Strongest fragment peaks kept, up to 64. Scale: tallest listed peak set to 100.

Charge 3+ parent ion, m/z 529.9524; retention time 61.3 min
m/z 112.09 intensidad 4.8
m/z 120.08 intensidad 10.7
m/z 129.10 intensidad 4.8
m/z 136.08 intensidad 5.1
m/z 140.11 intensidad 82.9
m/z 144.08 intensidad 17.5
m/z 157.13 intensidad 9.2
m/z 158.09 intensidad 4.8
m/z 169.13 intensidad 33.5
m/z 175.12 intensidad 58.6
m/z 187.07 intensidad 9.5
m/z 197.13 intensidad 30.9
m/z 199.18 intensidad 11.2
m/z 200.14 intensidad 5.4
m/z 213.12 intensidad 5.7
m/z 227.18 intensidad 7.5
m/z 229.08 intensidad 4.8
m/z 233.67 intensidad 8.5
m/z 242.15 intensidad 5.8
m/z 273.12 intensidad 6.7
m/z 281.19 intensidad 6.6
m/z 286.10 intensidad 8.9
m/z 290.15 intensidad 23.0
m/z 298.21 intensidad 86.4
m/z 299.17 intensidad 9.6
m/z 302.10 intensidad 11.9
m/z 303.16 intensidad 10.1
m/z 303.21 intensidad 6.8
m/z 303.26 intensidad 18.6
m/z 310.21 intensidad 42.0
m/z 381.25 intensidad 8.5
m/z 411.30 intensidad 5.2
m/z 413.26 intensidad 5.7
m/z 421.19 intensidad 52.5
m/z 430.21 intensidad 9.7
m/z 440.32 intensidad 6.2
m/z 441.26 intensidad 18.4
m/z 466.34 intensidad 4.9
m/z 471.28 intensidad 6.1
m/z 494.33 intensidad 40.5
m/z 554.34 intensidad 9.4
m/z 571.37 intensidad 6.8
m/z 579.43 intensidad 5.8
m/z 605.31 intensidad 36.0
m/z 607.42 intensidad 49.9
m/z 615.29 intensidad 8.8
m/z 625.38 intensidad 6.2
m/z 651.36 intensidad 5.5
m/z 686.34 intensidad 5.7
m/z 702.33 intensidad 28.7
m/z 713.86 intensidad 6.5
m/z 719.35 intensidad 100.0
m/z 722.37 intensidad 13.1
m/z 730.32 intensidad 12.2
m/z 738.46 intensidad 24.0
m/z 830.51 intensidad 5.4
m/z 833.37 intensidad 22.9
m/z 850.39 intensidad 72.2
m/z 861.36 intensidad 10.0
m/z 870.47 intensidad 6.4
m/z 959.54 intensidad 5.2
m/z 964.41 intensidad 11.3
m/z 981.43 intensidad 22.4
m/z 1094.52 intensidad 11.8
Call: IK(+56.03)PVLMMNK(+56.03)MDR
Chance of being right: 85%
Other contenders: something else (15%)
Modified residues: propionylation on K2 and propionylation on K9
Theoretical neutral mass: 1586.8347 Da
Bond coverage: 9 of 11
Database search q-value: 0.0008
Observed mass: 1586.835 Da
Stretches of unproven order: I1-K2, P3-V4
Fragment annotation: 175.12 is y1, 290.15 is y2, 421.19 is y3, 605.31 is y4, 303.16 is y4 2+, 719.35 is y5, 850.39 is y6, 981.43 is y7, 1094.52 is y8, 298.21 is b2, 494.33 is b4, 607.42 is b5, 738.46 is b6, 158.09 is y1-NH3, 273.12 is y2-NH3, 702.33 is y5-NH3, 833.37 is y6-NH3, 964.41 is y7-NH3, 281.19 is b2-NH3, 466.34 is a4, 579.43 is a5, 169.13 is int(PV-CO), 197.13 is int(PV), 299.17 is int(NK(+56.03)), 310.21 is int(PVL), 381.25 is int(K(+56.03)PV), 430.21 is int(MNK(+56.03)), 441.26 is int(PVLM), 686.34 is int(PVLMMN), 112.09 is imm. R-NH3

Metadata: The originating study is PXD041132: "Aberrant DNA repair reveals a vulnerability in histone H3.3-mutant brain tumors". Sample species: Homo sapiens. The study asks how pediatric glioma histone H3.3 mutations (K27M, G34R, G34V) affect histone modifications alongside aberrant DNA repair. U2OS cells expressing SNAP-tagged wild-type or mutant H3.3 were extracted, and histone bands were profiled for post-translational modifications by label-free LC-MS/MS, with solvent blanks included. Digestion: trypsin. Peptides were fragmented with HCD and the spectra were recorded on Q Exactive HF.